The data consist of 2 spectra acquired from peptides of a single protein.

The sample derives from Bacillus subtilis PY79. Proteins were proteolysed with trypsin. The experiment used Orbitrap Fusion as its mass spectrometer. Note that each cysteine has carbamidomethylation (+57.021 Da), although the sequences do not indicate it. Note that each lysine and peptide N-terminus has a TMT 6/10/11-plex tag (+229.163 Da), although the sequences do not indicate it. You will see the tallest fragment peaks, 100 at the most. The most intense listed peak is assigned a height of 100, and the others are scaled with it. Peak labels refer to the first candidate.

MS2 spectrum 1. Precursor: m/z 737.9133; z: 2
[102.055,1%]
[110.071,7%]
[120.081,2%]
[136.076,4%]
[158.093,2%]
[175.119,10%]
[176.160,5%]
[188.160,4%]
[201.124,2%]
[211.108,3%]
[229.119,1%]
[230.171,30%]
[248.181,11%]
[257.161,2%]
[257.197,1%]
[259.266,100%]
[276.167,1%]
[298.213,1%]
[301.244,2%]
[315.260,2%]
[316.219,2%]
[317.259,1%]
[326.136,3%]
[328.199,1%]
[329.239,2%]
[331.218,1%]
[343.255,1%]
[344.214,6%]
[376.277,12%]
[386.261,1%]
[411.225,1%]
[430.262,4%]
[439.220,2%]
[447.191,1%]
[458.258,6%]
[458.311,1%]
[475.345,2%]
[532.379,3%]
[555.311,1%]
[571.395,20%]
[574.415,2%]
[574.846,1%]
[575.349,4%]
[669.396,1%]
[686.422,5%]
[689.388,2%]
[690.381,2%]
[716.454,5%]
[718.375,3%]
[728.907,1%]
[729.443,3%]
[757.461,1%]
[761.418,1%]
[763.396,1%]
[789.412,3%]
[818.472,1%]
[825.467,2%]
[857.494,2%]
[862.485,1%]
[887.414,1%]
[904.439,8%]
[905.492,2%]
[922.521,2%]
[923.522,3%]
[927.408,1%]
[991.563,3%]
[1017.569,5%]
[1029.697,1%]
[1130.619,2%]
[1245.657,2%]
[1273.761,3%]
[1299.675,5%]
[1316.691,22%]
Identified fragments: y1 (175.119), y4 (458.311), y5 (571.395), y6 (686.422), y7 (757.461), y9 (1017.569), b1 (344.214), b2 (458.258), b3 (555.311), b4 (718.375), b5 (789.412), b6 (904.439), b8 (1130.619), y1-NH3 (158.093), y2-NH3 (257.161), y3-NH3 (328.199), y6-NH3 (669.396), b6-NH3 (887.414), a1 (316.219), a2 (430.262), a4 (690.381), a5 (761.418), precursor-H2O^2 (728.907), int(IIA) (298.213), int(PYAN(deam)) (447.191), immonium Y (136.076), cleaved tag (230.171)
Call: NNPYAN(deam)IIAVR
Reliability: near certain, 99%
Alternative assignments: none

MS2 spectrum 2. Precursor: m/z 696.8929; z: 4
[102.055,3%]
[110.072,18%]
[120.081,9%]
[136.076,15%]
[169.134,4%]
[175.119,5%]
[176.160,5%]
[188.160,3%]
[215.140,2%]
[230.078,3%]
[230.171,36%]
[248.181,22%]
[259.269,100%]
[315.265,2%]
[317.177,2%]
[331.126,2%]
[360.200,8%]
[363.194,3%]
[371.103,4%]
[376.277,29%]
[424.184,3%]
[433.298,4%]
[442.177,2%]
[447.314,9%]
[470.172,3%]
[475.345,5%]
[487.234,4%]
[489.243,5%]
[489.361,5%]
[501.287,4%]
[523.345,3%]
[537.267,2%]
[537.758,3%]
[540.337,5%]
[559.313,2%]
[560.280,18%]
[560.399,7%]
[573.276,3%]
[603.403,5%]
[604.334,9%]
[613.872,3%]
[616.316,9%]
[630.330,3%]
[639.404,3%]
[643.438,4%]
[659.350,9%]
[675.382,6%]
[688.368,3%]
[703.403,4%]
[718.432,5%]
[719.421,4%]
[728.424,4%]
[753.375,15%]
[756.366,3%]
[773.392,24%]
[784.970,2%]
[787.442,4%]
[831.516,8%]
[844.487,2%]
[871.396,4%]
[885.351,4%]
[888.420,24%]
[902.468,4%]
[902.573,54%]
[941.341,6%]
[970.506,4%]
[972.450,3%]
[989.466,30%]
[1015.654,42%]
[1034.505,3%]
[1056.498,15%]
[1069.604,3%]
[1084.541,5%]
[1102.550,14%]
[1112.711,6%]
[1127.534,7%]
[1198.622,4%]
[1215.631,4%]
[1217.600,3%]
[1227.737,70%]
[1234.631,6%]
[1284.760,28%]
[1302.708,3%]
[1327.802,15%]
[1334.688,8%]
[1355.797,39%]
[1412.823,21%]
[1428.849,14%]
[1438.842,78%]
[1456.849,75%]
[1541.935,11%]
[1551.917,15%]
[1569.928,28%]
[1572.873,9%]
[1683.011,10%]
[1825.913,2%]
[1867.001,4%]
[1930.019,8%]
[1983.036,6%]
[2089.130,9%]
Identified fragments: y1 (175.119), y3 (360.200), y4 (489.243), y5 (560.280), y6 (659.350), y7 (773.392), y8 (888.420), y9 (989.466), y10 (1102.550), y11 (1215.631), b4 (902.573), b5 (1015.654), b6 (1112.711), b7 (1227.737), b8 (1284.760), b9 (1355.797), b10 (1456.849), b11 (1569.928), b12 (1683.011), y7-NH3 (756.366), y8-NH3 (871.396), y10-H2O (1084.541), b10-H2O (1438.842), b11-H2O (1551.917), a9 (1327.802), a10 (1428.849), a11 (1541.935), int(TI) (215.140), int(N(deam)N) (230.078), int(TN(deam)N) (331.126), immonium E (102.055), cleaved tag (230.171)
Call: SLKDLPDGATIILTN(deam)NVAEQGR
Reliability: near certain, 98%
Alternative assignments: none

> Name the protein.
Methionine-binding lipoprotein MetQ (metQ, O32167).

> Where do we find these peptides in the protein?
SLKDLPDGATIILTNNVAEQGR (123-144), NNPYANIIAVR (226-236).

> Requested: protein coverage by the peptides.
33 of its 274 residues (12%).